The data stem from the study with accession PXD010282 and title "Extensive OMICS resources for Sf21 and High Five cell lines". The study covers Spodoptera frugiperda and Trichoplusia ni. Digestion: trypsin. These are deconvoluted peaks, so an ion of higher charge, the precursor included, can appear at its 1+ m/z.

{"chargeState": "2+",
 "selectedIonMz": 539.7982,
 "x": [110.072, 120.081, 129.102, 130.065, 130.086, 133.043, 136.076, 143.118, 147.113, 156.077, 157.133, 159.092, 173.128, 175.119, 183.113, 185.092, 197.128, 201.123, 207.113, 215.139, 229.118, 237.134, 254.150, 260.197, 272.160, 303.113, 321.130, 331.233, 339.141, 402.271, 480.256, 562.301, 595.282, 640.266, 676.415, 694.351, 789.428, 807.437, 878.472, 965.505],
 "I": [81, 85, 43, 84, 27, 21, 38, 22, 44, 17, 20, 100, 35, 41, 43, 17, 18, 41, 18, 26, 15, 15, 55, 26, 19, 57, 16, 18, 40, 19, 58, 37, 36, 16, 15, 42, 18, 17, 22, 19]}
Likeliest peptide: LSALVDGTFR
Est. probability: 0.99
Monoisotopic mass: 1077.5819 Da; Matched intensity: 38%; Backbone bonds with an ion: 7 of 9; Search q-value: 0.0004; Measured neutral mass: 1077.582 Da
Peak identities:
120.081 imm F
173.128 a2
175.119 y1
183.113 b2-H2O
201.123 b2
254.150 b3-H2O
272.160 b3
480.256 y4
595.282 y5
694.351 y6
789.428 y7-H2O
807.437 y7
878.472 y8
965.505 y9